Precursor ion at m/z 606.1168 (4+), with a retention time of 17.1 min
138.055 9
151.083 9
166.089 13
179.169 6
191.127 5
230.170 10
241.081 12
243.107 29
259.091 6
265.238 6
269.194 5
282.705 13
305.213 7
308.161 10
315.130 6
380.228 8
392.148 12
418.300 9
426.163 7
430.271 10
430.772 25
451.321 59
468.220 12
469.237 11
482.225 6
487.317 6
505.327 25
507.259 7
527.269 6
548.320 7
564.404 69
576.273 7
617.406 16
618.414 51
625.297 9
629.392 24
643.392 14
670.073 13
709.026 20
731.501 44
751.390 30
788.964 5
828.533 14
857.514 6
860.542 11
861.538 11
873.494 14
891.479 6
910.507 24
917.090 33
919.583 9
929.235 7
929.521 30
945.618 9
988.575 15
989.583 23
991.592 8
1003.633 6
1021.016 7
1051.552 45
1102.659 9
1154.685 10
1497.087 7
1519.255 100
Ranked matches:
- [+304.2071]-LSLLEELSLAENQLLK[+304.2071] (very high, 99%)
PTMs: a TMTpro tag on the N-terminus and a TMTpro tag on K16
Elemental formula: C97[13C]14H191N21[15N]4O33
Precursor error: -0.3 ppm
Intensity explained: 33%
Measured neutral mass: 2420.438 Da
Order taken from the database: S8-E11, N12-L14
Peaks accounted for: 451.321 y1; 564.404 y2; 282.705 y2 2+; 919.583 y5; 418.300 b1; 505.327 b2; 618.414 b3; 731.501 b4; 860.542 b5; 989.583 b6; 1102.659 b7; 487.317 b2-H2O; 315.130 internal AEN; 305.213 tag ion; 861.538 b5 M+1

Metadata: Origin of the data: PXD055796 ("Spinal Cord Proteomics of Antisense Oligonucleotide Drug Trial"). Sample species: Homo sapiens. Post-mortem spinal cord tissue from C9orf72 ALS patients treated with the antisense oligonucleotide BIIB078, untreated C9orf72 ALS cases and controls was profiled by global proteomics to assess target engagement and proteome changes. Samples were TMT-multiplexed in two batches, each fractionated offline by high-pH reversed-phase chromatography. Experimental condition: run type: fraction series; material: spinal cord tissue; extract: high-pH reversed-phase peptide fraction; fraction: 23. Digestion of the proteins employed trypsin. Acquisition details: instrument Orbitrap Astral, fragmentation HCD.